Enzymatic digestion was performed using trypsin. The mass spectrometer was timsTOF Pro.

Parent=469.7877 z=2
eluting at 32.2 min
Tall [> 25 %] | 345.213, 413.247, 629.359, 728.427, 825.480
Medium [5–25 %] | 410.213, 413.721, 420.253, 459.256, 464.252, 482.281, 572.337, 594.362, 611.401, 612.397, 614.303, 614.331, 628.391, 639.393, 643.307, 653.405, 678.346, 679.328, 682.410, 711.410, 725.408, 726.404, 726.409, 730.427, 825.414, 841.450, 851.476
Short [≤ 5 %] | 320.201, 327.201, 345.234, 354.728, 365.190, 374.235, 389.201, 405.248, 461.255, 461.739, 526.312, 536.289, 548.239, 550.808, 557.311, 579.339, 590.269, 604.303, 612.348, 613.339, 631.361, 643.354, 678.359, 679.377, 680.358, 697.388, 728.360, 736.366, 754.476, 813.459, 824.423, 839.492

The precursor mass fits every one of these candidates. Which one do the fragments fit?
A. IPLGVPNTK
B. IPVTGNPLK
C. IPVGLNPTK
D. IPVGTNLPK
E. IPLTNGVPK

Which one? C, IPVGLNPTK. Ion types: b and y; matched: 4 for A, 5 for B, 8 for C, 5 for D and 3 for E.

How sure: 0.99
Ion assignments: 327.201 (y3-H2O), 345.213 (y3), 413.247 (y8^2), 459.256 (y4), 572.337 (y5), 594.362 (b6), 629.359 (y6), 728.427 (y7), 825.480 (y8)